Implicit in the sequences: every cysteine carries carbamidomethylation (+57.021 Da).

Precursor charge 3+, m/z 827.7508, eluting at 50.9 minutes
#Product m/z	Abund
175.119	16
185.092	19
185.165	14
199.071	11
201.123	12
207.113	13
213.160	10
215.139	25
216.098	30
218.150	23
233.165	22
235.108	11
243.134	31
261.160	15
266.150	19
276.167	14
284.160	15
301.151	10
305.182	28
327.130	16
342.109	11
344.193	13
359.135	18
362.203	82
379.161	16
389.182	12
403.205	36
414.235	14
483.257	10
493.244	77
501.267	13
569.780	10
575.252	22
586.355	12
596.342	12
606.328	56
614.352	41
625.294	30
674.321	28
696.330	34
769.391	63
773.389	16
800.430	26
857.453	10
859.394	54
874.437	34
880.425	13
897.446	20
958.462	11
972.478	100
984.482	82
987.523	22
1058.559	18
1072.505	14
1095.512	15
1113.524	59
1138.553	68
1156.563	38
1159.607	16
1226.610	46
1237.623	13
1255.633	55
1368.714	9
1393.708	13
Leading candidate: KGDLSIWGDPSVLESQYLMGSAK
Assignment confidence: 99%
Modified residues: none
Molecular formula: C110H173N27O36S
Mass error: +2.0 ppm
Intensity explained: 72%
Bonds covered: 18 of 22
Residues the ladder does not order: K1-D3, P10-S11, A22-K23
Fragment annotation:
b9	972.478
y4	362.203
y9	984.482
y5	493.244
b11-H2O	1138.553
y7	769.391
y10	1113.524
y6	606.328
b12	1255.633
y11	1226.610
b6	614.352
b11	1156.563
internal LE	243.134
internal SQ	216.098
y3	305.182
b7	800.430
internal LE-CO	215.139
y2	218.150
y8	897.446
internal PSV-H2O	266.150
internal PS	185.092
internal WGD	359.135
internal SQY	379.161
internal PSV	284.160
y10-H2O	1095.512
b4	414.235
internal VL-CO	185.165
y8-NH3	880.425
y4-H2O	344.193
b12-H2O	1237.623
b5	501.267
internal LMGS	389.182
a6	586.355
y2-NH3	201.123
b6-H2O	596.342
b11-H2O++	569.780
internal VL	213.160
b5-H2O	483.257
b8	857.453
b3	301.151
b13	1368.714
Looks chimeric with: IFSFTALTVVGDGNGR [z=2] - y1 175.119, b2 261.160, y4 403.205, y6 575.252, y7 674.321, y8 773.389, y9 874.437, y10 987.523, y11 1058.559, y12 1159.607, y14 1393.708

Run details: The sample material stems from Aliivibrio salmonicida LFI1238. Conditions of this sample: strain: LFI1238; medium: minimal medium with 1% beta-chitin as sole carbon source; time: mid-exponential phase. The sample was digested using trypsin. Peptides were fragmented with HCD and the spectra were recorded on Q Exactive.